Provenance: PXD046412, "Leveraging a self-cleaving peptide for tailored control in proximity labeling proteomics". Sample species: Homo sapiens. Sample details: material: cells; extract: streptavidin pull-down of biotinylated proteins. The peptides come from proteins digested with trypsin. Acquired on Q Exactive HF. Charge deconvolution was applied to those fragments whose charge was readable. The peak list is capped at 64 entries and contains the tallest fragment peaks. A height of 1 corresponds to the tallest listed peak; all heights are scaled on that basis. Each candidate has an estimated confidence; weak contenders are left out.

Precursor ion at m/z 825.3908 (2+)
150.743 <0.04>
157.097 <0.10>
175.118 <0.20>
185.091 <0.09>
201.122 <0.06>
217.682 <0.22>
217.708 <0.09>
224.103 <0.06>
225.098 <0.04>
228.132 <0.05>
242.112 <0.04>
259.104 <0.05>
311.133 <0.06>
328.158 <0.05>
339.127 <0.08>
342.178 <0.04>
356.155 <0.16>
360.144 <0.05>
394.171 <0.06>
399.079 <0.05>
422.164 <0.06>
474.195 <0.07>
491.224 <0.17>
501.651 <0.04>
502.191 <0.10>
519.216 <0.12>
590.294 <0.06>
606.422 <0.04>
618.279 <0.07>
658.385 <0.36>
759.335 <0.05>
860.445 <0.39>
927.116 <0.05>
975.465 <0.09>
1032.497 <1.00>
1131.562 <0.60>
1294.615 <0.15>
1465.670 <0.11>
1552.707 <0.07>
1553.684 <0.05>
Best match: PSGNYVGDSDLQLER
Estimated confidence: 0.99
Formula: C69H108N20O27; Calculated monoisotopic mass: 1648.7693 Da; Mass error: -1.4 ppm; Share of listed intensity explained: 80%; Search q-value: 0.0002; Protein match: Tubulin beta-3 chain (TUBB3, Q13509); Position in protein: 32-46; Protein's organism: Homo sapiens; Peptide ends: one end was not made by the enzyme; Order not fixed by the main ion series: S9-D10, L11-E14
Identified fragments: 157.097 a2, 175.118 y1, 185.091 b2, 224.103 b3-H2O, 242.112 b3, 259.104 int SGN, 328.158 a4, 339.127 b4-NH3, 356.155 b4, 422.164 int SGNY, 491.224 a5, 502.191 b5-NH3, 519.216 b5, 590.294 a6, 618.279 b6, 658.385 y5, 860.445 y7, 975.465 y8, 1032.497 y9, 1131.562 y10, 1294.615 y11, 1465.670 y13, 1552.707 y14